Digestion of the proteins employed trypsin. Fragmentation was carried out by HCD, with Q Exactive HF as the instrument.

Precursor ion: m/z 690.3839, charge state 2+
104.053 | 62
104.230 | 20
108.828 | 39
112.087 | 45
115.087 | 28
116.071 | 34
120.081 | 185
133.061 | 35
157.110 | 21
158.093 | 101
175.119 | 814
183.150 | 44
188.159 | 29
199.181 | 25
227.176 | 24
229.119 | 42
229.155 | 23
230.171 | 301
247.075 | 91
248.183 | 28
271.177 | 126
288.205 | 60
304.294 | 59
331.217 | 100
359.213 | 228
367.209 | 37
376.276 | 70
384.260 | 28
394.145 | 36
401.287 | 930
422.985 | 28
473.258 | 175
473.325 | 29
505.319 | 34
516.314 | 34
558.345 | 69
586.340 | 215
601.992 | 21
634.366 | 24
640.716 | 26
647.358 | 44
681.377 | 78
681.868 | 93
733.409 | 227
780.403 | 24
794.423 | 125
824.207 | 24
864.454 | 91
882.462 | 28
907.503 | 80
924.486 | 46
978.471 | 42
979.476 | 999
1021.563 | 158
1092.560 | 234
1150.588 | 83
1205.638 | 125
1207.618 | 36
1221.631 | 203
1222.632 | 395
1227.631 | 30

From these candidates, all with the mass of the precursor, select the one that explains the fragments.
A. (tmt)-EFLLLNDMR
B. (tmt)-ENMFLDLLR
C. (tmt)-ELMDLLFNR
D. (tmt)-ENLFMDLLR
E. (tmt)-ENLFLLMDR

(tmt)-ENLFMDLLR, candidate D. Count the b and y ions that match: 4 for A, 12 for B, 4 for C, 15 for D and 10 for E.

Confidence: 0.99
Ions assigned:
104.053	immonium M
112.087	immonium R-NH3
120.081	immonium F
157.110	y1-H2O
158.093	y1-NH3
175.119	y1
199.181	internal LL-CO
227.176	internal LL
229.119	internal DL
230.171	intact tag
247.075	internal MD
271.177	y2-NH3
288.205	y2
331.217	a1
359.213	b1
384.260	y3-NH3
394.145	internal FMD
401.287	y3
473.258	b2
516.314	y4
558.345	a3
586.340	b3
647.358	y5
681.377	precursor-H2O(2+)
681.868	precursor-NH3(2+)
733.409	b4
794.423	y6
864.454	b5
907.503	y7
979.476	b6
1092.560	b7
1205.638	b8